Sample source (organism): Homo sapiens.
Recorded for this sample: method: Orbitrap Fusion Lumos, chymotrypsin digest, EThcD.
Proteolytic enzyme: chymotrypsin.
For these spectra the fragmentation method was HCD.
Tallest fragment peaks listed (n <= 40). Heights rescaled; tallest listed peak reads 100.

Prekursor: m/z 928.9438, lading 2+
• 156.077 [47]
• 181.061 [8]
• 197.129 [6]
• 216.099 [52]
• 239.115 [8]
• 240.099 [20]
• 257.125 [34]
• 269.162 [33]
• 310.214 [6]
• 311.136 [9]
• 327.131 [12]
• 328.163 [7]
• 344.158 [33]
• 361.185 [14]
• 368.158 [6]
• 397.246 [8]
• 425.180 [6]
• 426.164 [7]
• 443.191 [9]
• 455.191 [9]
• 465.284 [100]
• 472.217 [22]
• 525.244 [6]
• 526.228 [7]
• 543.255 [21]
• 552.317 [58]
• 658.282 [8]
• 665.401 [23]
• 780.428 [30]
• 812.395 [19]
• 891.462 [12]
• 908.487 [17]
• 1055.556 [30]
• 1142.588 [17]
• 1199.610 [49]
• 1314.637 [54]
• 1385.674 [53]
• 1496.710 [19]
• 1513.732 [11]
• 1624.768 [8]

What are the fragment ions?
156.08: y1; 269.16: y2; 465.28: y4; 552.32: y5; 665.40: y6; 780.43: y7; 908.49: y8; 1055.56: y9; 1142.59: y10; 1199.61: y11; 1314.64: y12; 1385.67: y13; 1513.73: y14; 216.10: b2; 344.16: b3; 472.22: b4; 543.26: b5; 658.28: b6; 891.46: y8-NH3; 1496.71: y14-NH3; 1624.77: y15-NH3; 812.40: y15-H2O(2+); 327.13: b3-NH3; 455.19: b4-NH3; 525.24: b5-H2O; 526.23: b5-NH3; 197.13: int(PV); 257.13: int(QQ); 310.21: int(PVI); 328.16: int(QQA); 397.25: int(LSPV); 443.19: int(QQAD)

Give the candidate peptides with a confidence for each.
SQQQADGSFQDLSPVIH (very strong)

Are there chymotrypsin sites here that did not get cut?
Missed after F9 and L12; count 2.

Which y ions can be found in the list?
y1, y2, y4, y5, y6, y7, y8, y9, y10, y11, y12, y13 and y14.